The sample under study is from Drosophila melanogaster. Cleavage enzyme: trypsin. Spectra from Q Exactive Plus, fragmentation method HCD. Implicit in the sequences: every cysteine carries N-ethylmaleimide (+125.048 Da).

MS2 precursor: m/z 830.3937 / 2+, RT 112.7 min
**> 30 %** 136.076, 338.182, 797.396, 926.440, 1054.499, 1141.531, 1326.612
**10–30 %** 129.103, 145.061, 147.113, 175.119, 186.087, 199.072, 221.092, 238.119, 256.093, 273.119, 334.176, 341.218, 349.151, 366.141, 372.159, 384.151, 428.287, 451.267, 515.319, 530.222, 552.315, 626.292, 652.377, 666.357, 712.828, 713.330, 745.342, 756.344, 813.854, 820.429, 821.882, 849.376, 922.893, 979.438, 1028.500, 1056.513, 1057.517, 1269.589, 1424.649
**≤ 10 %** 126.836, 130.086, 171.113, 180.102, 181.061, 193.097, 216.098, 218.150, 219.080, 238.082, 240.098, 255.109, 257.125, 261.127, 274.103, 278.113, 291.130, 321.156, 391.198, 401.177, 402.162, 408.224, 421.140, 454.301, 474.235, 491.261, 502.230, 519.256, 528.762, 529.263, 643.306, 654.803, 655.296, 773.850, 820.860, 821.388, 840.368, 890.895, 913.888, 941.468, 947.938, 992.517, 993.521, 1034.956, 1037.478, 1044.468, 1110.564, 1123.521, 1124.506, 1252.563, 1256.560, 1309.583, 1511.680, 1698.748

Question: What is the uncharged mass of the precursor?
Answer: 1658.773 Da, obtained as 2 × (m/z − 1.00728).

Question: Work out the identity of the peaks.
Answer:
136.076: Y immonium
171.113: b2
175.119: y1
186.087: int GQ
193.097: int GY-CO
216.098: int QS
221.092: int GY
255.109: int GQS-H2O
273.119: int GQS
278.113: int GYG
321.156: y2-NH3
334.176: b3
338.182: y2
349.151: int YGQ
391.198: b4
401.177: int GQSQ
451.267: y3
491.261: a5
502.230: b5-NH3
519.256: b5
552.315: y4
626.292: y10-H2O++
654.803: y11-H2O++
655.296: y11-NH3++
666.357: y5
745.342: y12++
773.850: y13++
797.396: y6
821.388: parent-H2O++
821.882: parent-NH3++
926.440: y7
1037.478: y8-NH3
1054.499: y8
1123.521: y9-H2O
1124.506: y9-NH3
1141.531: y9
1252.563: y10-NH3
1269.589: y10
1309.583: y11-NH3
1326.612: y11

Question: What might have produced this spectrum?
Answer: LGYGQSQEMNTLYR
How sure: very high

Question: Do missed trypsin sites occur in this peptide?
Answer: There are none.

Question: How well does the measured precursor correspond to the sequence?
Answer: Taking 830.3934 as the calculated m/z, the error equals +0.4 ppm.